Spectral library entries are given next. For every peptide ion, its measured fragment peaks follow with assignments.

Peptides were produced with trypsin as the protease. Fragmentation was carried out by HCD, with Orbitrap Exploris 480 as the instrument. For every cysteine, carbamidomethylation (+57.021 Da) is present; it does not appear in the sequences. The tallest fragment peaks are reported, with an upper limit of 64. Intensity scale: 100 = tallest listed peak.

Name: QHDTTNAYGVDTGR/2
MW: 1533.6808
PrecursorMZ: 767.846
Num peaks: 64
110.071 9 immonium H
115.086 3
129.066 7
129.102 28
130.086 3
136.076 4 immonium Y
147.076 3
147.113 5
175.119 9 y1
221.104 3
226.118 8
240.098 4
240.134 4
241.082 7
249.098 9 b2-NH3
252.035 4
258.109 6
259.092 3
266.125 4 b2
307.143 5
333.188 9 y3
364.125 4 b3-NH3
428.213 3
448.212 3 y4
532.256 8
604.304 4 y6
622.296 3
624.811 3
628.343 9
629.776 3
633.322 14
638.296 3
638.794 16
660.349 3
666.646 3
669.356 5
671.656 3
671.985 14
672.317 8
677.659 93
677.993 100
678.328 58
704.318 3
749.368 3
750.331 3
750.830 3
751.335 4
756.864 4
758.834 13 precursor-H2O^2
838.404 3 y8
880.382 4
904.419 4
922.410 3
928.932 3
952.449 5 y9
1009.422 4
1033.459 4
1036.495 3
1050.470 4
1051.471 4
1053.497 5 y10
1154.539 5 y11
1269.568 11 y12
1276.578 10
Certainty: high

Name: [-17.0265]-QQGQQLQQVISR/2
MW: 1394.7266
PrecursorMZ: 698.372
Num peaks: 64
110.071 7
115.087 6
127.086 18
129.066 12
133.043 6
155.081 17
175.119 23 y1
185.092 8
186.087 22 QG internal
198.088 5
203.102 100
204.080 8
212.103 6 a2
215.048 11
216.098 6
232.075 19
240.098 53 b2
242.114 17
245.125 6 y2-NH3
257.125 9 QQ internal
260.107 8
260.124 25
262.151 65 y2
289.096 5
297.119 44 b3
314.146 42 QGQ internal
360.134 7
370.208 6 QQL internal
375.235 49 y3
397.183 7 a4
408.152 7 b4-NH3
425.178 31 b4
442.205 14 QGQQ internal
474.303 29 y4
519.184 8
535.226 6 b5-H2O
536.208 12 b5-NH3
553.236 54 b5
580.274 16
602.362 55 y5
627.782 5
635.792 12
636.294 17
649.294 10 b6-NH3
666.319 30 b6
671.311 6
671.810 12
713.393 14 y6-NH3
730.420 98 y6
783.394 6
826.479 5 y7-NH3
843.504 77 y7
911.451 6
922.439 7 b8
954.535 17 y8-NH3
971.562 54 y8
1021.505 7 b9
1114.526 7
1115.521 9
1142.518 10
1270.573 9
1271.587 13
1341.615 11
1342.618 16
Certainty: high

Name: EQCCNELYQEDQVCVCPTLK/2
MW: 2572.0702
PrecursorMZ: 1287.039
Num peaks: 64
129.065 7
133.043 23 immonium C(cam)
147.112 8 y1
178.064 8
240.097 13 b2-H2O
244.092 8 NE internal
258.108 12 b2
260.196 13 y2
275.080 7 CN internal
321.067 12 CC internal
357.176 7 NEL internal
359.137 6 CPT internal
361.243 7 y3
378.139 6
400.127 37 b3-H2O
404.122 14 CNE internal
417.153 10
418.136 11 b3
435.110 14 CCN internal
440.285 10 y4-H2O
458.296 100 y4
469.148 8
517.206 8 CNEL internal
547.125 6
560.157 6 b4-H2O
564.152 28 CCNE internal
584.176 6
600.315 9 y5-H2O
601.302 8 y5-NH3
618.326 94 y5
674.201 11 b5-H2O
675.185 19 b5-NH3
677.238 14
692.210 7 b5
717.394 23 y6
786.217 12
803.242 85 b6-H2O
805.224 7
821.253 23 b6
871.305 7
877.424 94 y7
889.316 7
899.300 8
916.326 17 b7-H2O
917.316 15 b7-NH3
934.336 18 b7
976.493 28 y8
1079.389 8 b8-H2O
1080.377 12 b8-NH3
1087.525 10 y9-NH3
1097.400 13 b8
1104.551 25 y9
1219.577 48 y10
1330.607 8 y11-H2O
1348.620 59 y11
1458.667 10 y12-H2O
1459.654 31 y12-NH3
1476.677 73 y12
1604.706 6
1622.723 6 y13-NH3
1639.741 87 y13
1752.824 33 y14
1881.867 10 y15
1995.911 7 y16
Certainty: high

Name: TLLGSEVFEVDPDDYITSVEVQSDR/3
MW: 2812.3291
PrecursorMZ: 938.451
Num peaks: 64
113.390 4
120.081 11 immonium F
129.102 3
136.076 51 immonium Y
175.119 15 y1
185.165 3
187.144 12 a2
200.140 3 VQ-CO internal
203.102 6
213.087 4 DP internal
215.139 10 b2
228.134 4 VQ internal
251.150 10
270.145 3
277.118 4 FE internal
328.114 31 DPD internal
350.218 22
377.177 13 y3
443.140 16 DPDD internal
463.183 7
463.301 8
476.181 3
491.174 7 PDDY internal
505.236 15 y4
578.208 4
583.306 6 b6-H2O
587.302 3
601.319 5 b6
604.307 24 y5
606.206 7
623.332 5
649.283 3
682.376 9 b7-H2O
688.332 4
700.389 14 b7
710.363 4
715.338 3 y6-H2O
719.292 4
733.266 3
733.347 50 y6
812.379 6 y14^2
818.328 4
820.335 3
825.400 4
829.442 6 b8-H2O
832.416 22 y7
847.454 7 b8
919.448 44 y8
958.486 6 b9-H2O
976.493 13 b9
981.386 3
1002.486 3 y9-H2O
1020.494 100 y9
1057.558 8 b10-H2O
1075.568 11 b10
1133.577 22 y10
1190.595 13 b11
1269.562 3
1296.643 5 y11
1517.700 9 b14
1623.750 4 y14
1624.755 6 y14 M+1
1680.770 5 b15
1738.768 3 y15
Certainty: high

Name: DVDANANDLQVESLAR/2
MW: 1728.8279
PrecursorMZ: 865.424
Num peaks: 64
127.179 4
129.102 4
133.043 10
136.075 6
158.092 6 y1-NH3
159.076 6 DA-CO internal
175.119 18 y1
186.087 11 AN internal
187.071 11 DA internal
187.107 65 a2
215.102 38 b2
246.156 20 y2
259.104 5
286.140 4 VDA internal
301.114 23 DAN internal
314.134 7
330.129 63 b3
359.238 8 y3
372.150 9 DANA internal
383.155 5 b4-H2O
401.165 15 b4
415.157 5 NAND internal
426.197 6
446.271 37 y4
458.296 5
469.166 6
470.187 7
471.220 5 NDLQ internal
498.182 11 b5-NH3
515.209 11 b5
519.293 16
539.248 6
541.224 6
569.218 7 b6-NH3
575.314 48 y5
584.192 6
586.239 18 b6
674.309 4
674.382 52 y6
679.325 6
699.357 5
749.863 4 y14-NH3^2
785.419 8 y7-NH3
798.288 5 b8-NH3
802.440 61 y7
815.316 4 b8
848.391 5
915.525 53 y8
1030.550 49 y9
1126.594 4
1127.568 12 y10-NH3
1144.594 100 y10
1155.557 5
1185.610 5
1198.610 7 y11-NH3
1215.630 66 y11
1295.622 4
1312.650 13 y12-NH3
1329.674 57 y12
1371.681 8
1383.684 4 y13-NH3
1400.711 11 y13
1498.701 7 y14-NH3
1515.736 10 y14
Certainty: high

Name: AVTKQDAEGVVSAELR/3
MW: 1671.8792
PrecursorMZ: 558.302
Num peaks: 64
110.071 17
115.087 3
120.081 23
129.066 4
129.102 27 GV-CO internal
130.086 3
136.076 14
143.118 33 a2
147.113 5
157.097 4 GV internal
158.092 4 y1-NH3
159.077 5 SA internal
159.092 3
159.113 3 VS-CO internal
171.113 14 b2
171.149 4
175.119 18 y1
187.107 6 VS internal
201.087 3 AE internal
201.123 5 VT internal
215.138 2
229.093 2
230.150 5 TK internal
231.112 7
240.098 3
240.135 3
249.123 2
271.176 6 y2-NH3
288.119 3 SAE internal
288.203 24 y2
337.695 3 y6^2
417.246 7 y3
441.718 3 b9-H2O^2
450.724 6 b9^2
473.235 3 TKQD internal
488.282 25 y4
544.273 4
575.315 100 y5
620.320 3 b13-NH3^2
629.288 5
643.341 7 b6
645.319 3
656.372 3 y6-H2O
673.316 5
674.383 85 y6
712.327 3
714.378 10 b7
730.335 12
751.893 3 y14^2
760.436 5
773.449 3 y7
777.414 3
829.406 5
830.475 17 y8
843.420 4 b8
882.430 5 b9-H2O
883.421 4 b9-NH3
900.441 36 b9
959.518 4 y9
971.518 3 a10
981.498 3 b10-H2O
999.509 12 b10
1145.578 2 y11
1273.642 2 y12
Certainty: high